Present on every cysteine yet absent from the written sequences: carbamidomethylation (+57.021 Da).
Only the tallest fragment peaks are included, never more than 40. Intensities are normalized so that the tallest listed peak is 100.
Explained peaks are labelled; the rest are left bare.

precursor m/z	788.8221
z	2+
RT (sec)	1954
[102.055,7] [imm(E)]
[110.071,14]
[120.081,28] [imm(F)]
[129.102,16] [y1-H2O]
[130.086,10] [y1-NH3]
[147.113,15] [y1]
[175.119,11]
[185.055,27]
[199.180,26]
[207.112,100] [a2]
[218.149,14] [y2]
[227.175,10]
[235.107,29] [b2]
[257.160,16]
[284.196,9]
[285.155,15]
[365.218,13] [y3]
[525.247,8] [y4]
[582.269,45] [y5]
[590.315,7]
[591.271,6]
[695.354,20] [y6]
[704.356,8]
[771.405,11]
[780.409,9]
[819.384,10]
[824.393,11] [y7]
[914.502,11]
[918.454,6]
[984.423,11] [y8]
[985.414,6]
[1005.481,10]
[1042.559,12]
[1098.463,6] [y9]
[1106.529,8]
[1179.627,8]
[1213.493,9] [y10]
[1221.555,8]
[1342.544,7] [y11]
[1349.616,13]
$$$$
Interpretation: SFEN[Deamidated]NCEIGCFAK (prob. 0.95)
Modified residues: deamidation on N4 | Elemental formula: C66H97N17O24S2 | Calculated monoisotopic mass: 1575.6334 Da | From protein: Eukaryotic translation initiation factor 6 (EIF6, P56537) | Taxon: Homo sapiens | Precursor neutral mass: 1575.630 Da | Residues the ladder does not order: S1-F2

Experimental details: The sample analysed here came from Homo sapiens. Recorded for this sample: run type: fraction series; strain: MHCC97H; material: cells; health: hepatocellular carcinoma; method: Q Exactive, data-dependent LC-MS/MS. The experiment used HCD for fragmentation.